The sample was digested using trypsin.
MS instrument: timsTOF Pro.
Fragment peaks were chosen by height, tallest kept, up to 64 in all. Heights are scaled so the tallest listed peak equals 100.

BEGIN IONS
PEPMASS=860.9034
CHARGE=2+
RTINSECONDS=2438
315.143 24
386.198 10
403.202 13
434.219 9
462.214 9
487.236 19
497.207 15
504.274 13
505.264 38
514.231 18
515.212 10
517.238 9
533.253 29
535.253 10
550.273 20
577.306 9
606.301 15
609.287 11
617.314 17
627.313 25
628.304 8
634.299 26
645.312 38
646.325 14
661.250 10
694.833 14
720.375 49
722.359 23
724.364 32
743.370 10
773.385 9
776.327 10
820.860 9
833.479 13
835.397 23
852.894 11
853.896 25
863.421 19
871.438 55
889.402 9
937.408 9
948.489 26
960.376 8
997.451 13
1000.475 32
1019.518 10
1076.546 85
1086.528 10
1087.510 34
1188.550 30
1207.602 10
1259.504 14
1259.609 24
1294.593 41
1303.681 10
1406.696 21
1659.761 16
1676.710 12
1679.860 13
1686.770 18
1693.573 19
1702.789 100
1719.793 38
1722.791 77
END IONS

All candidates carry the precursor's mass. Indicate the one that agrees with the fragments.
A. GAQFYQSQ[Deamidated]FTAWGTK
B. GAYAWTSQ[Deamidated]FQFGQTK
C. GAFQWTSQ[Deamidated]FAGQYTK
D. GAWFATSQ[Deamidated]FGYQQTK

D, peptide GAWFATSQ[Deamidated]FGYQQTK.

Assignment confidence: 99%
Identified fragments: 315.143 = b3, 434.219 = a4, 462.214 = b4, 497.207 = Q[Deamidated]FGY internal, 504.274 = y4, 533.253 = b5, 535.253 = y9-18^2+, 606.301 = a6, 634.299 = b6, 694.833 = y12-18^2+, 724.364 = y6, 871.438 = y7, 997.451 = b9, 1000.475 = y8, 1087.510 = y9, 1188.550 = y10, 1259.609 = y11